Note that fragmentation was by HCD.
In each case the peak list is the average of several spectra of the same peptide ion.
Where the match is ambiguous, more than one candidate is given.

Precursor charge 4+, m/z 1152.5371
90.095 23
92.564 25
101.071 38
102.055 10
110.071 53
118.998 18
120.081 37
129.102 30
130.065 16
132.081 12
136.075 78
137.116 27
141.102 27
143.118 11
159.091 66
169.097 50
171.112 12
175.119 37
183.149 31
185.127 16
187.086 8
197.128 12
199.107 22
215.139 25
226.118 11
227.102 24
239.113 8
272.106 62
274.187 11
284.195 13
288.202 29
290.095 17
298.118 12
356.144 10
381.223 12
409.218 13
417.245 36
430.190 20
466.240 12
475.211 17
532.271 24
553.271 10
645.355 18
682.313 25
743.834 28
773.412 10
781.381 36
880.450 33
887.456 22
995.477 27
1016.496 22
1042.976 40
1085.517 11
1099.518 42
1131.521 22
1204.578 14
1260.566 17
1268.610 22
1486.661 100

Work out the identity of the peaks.
175.119 -> y1, 288.202 -> y2, 417.245 -> y3, 532.271 -> y4, 645.355 -> y5, 773.412 -> y6, 887.456 -> y7, 1016.496 -> y8, 1131.521 -> y9, 1260.566 -> y10, 1486.661 -> y12, 743.834 -> y12++, 171.112 -> b2, 409.218 -> b4, 466.240 -> b5, 553.271 -> b6, 682.313 -> b7, 781.381 -> b8, 880.450 -> b9, 995.477 -> b10, 1042.976 -> b20++, 1099.518 -> b21++, 1204.578 -> b23++, 1268.610 -> b24++, 143.118 -> a2, 381.223 -> a4, 141.102 -> int(PA-CO), 169.097 -> int(PA), 185.127 -> int(LA), 197.128 -> int(IT-H2O), 199.107 -> int(PE-CO), 215.139 -> int(IT), 226.118 -> int(QP), 227.102 -> int(PE), 239.113 -> int(TH), 272.106 -> int(PAC), 290.095 -> int(CW), 356.144 -> int(PEE), 101.071 -> imm. Q, 102.055 -> imm. E, 110.071 -> imm. H, 120.081 -> imm. F, 159.091 -> imm. W

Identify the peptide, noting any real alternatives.
GITHGSEVVN[Deamidated]GGDLAFDREEIPLQPACWQPEEDENQLDELR
Conf.: 99%

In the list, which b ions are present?
b2, b4, b5, b6, b7, b8, b9, b10, b20, b21, b23 and b24.

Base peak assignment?
m/z 1486.661 is labelled y12, which refers to the last 12 residues (PEEDENQLDELR), charge 1+.

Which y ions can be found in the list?
y1, y2, y3, y4, y5, y6, y7, y8, y9, y10 and y12.